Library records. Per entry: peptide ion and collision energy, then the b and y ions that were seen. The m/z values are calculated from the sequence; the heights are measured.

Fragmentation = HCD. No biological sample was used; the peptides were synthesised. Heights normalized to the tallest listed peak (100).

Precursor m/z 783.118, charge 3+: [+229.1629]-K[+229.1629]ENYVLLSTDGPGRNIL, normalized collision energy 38
132.102	1	y1
294.218	4	b1^2
358.739	15	b2^2
415.760	47	b3^2
497.292	92	b4^2
515.330	2	y4
546.826	100	b5^2
572.352	2	y5
587.428	4	b1
603.368	69	b6^2
659.910	20	b7^2
669.404	7	y6
703.426	5	b8^2
716.471	2	b2
726.426	100	y7
811.464	11	b10^2
830.514	5	b3
839.974	2	b11^2
841.453	5	y8
942.500	5	y9
993.577	7	b4
1029.532	19	y10
1092.645	6	b5
1142.616	12	y11
1205.729	3	b6
1255.700	9	y12
1354.769	2	y13

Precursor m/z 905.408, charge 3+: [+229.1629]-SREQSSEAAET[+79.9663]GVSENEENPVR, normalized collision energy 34
175.119	23	y1
371.240	19	y3
485.283	28	y4
517.259	63	b7^2
552.778	49	b8^2
588.296	56	b9^2
614.326	22	y5
652.818	64	b10^2
743.368	11	y6
857.411	45	y7
986.454	16	y8
1033.511	17	b7
1073.486	100	y9
1104.548	14	b8
1172.554	16	y10
1229.576	52	y11

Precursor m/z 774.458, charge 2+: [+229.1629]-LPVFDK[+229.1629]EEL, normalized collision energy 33
343.254	100	b1
440.307	2	b2
539.375	5	b3
579.868	5	b6^2
603.334	17	y8^2
644.389	13	b7^2
686.444	3	b4
708.911	25	b8^2
747.445	29	y4
801.471	20	b5
862.472	5	y5
1009.540	10	y6
1108.609	3	y7
1205.661	94	y8

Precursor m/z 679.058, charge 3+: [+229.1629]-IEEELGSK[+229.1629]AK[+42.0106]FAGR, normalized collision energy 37
175.119	94	y1
232.140	26	y2
303.178	26	y3
343.254	100	b1
450.246	39	y4
472.297	69	b2
524.827	15	y7^2
568.343	23	y8^2
596.854	51	y9^2
601.339	52	b3
620.352	25	y5
653.396	100	y10^2
672.892	69	b8^2
691.389	37	y6
708.411	52	b9^2
717.917	71	y11^2
730.382	90	b4
782.438	51	y12^2
793.464	86	b10^2
843.466	22	b5
846.960	84	y13^2
866.998	38	b11^2
900.488	14	b6
902.516	22	b12^2
931.027	67	b13^2
987.520	5	b7
1048.646	5	y7
1192.700	16	y9
1305.784	7	y10

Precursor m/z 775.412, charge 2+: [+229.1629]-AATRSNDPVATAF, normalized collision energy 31
166.086	3	y1
237.123	5	y2
301.207	2	b1
338.171	1	y3
372.244	1	b2
409.208	1	y4
415.738	1	b6^2
473.251	100	b7^2
521.778	2	b8^2
571.312	7	b9^2
605.329	6	y6
606.830	13	b10^2
657.354	17	b11^2
692.873	15	b12^2
945.495	8	b7
1141.616	1	b9
1212.653	1	b10

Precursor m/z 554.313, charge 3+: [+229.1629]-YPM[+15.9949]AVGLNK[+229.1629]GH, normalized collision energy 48
156.077	29	y1
213.098	11	y2
285.682	1	y3^2
342.703	2	y4^2
393.234	100	b1
427.756	2	y6^2
490.286	9	b2
570.356	7	y3
637.322	18	b3
684.399	8	y4
708.359	9	b4
797.483	2	y5
807.427	1	b5
854.505	8	y6
864.449	1	b6
953.573	1	y7